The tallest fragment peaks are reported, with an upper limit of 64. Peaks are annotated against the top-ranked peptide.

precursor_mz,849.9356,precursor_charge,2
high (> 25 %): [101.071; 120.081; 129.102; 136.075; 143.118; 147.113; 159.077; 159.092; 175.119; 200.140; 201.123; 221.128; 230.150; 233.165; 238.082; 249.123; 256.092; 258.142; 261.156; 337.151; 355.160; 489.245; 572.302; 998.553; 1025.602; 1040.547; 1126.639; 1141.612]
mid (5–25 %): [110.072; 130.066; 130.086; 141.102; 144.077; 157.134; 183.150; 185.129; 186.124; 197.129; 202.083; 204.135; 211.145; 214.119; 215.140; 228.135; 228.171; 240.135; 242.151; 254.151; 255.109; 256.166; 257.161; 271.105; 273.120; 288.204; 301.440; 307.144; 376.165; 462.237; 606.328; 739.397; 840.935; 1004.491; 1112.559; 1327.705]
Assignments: 129.10 y1-H2O | 136.08 imm(Y) | 159.09 imm(W) | 200.14 y2-H2O | 147.11 y1 | 355.16 b3-NH3 | 1040.55 y10 | 1141.61 y11 | 201.12 y2-NH3 | 101.07 imm(Q) | 256.09 b2-NH3 | 1327.71 y12 | 739.40 y7 | 255.11 b2-H2O | 130.09 y1-NH3 | 273.12 b2 | 256.17 LAA internal | 840.94 prec-H2O++
Possible sequences:
#1 [Carbamidomethyl]-QSVWTSTISSYLAAK 0.35
Observed mass: 1697.857 Da

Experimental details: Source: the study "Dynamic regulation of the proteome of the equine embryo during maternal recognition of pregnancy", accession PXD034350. The sample analysed here came from Equus caballus. Sample conditions: material: embryo (conceptus). Peptides were produced with trypsin as the protease. Which instrument and fragmentation? Q Exactive HF and HCD.